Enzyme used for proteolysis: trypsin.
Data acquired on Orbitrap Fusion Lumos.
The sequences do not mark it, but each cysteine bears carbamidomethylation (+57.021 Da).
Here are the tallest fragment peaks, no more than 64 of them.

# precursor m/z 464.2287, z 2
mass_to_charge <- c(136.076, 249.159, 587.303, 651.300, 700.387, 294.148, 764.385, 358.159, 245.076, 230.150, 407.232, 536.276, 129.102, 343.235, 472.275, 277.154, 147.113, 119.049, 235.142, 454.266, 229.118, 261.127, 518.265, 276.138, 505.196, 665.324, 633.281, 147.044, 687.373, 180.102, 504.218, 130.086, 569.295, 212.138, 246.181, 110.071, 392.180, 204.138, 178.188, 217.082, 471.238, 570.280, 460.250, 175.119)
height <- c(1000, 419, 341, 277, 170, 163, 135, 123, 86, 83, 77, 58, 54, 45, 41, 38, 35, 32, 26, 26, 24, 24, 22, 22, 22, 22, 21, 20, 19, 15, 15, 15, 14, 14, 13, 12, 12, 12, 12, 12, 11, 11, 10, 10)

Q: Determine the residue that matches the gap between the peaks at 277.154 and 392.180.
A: Measured gap 115.026 versus residue mass 115.027: a match to aspartate (D).

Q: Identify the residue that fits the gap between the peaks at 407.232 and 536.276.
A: Peak-to-peak difference 129.044; matches glutamate (E), residue mass 129.043.

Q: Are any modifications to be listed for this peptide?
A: Modified: yes (oxidation on M6).

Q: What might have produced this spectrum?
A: YLDELM(+15.99)K
Match confidence: very strong

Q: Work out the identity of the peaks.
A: 129.10 = y1-H2O, 130.09 = y1-NH3, 136.08 = immonium Y, 147.11 = y1, 217.08 = DE-CO internal, 229.12 = LD internal, 230.15 = y2-CH4SO, 245.08 = DE internal, 249.16 = a2, 261.13 = LM(+15.99) internal, 276.14 = y2-H2O, 277.15 = b2, 294.15 = y2, 343.24 = y3-CH4SO, 358.16 = LDE internal, 392.18 = b3, 407.23 = y3, 472.28 = y4-CH4SO, 505.20 = DELM(+15.99) internal, 518.27 = y4-H2O, 536.28 = y4, 587.30 = y5-CH4SO, 651.30 = y5, 700.39 = y6-CH4SO, 764.39 = y6

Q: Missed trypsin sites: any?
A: None present.

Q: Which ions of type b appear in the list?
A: b2 and b3.

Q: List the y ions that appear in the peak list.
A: y1, y2, y3, y4, y5 and y6.

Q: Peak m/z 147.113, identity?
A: At m/z 147.113 the ion is y1, which denotes the last residue (K), charge 1+.